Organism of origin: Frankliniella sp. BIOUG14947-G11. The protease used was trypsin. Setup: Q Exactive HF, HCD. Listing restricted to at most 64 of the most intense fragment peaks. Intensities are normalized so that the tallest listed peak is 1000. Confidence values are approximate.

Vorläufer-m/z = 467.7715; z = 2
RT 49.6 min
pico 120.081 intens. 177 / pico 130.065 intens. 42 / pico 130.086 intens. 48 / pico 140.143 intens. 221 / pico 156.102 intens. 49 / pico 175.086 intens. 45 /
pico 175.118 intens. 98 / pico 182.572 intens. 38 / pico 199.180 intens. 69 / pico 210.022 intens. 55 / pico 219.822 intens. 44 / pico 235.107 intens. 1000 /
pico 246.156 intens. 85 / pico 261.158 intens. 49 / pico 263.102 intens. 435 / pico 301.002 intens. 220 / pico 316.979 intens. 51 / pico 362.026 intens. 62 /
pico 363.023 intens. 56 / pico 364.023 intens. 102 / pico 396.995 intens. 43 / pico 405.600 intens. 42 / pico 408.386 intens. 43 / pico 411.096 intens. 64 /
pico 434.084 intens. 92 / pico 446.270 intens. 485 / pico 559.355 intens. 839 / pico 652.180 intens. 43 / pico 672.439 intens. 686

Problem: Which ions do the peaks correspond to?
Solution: y1+ at 175.118, y2+ at 246.156, y3+ at 446.270, y4+ at 559.355, y5+ at 672.439, b2+ at 263.102, a2+ at 235.107, internal FL at 261.158, F immonium at 120.081

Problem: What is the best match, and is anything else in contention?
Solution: DFLLK[Lactyl]AR
ID confidence: 90%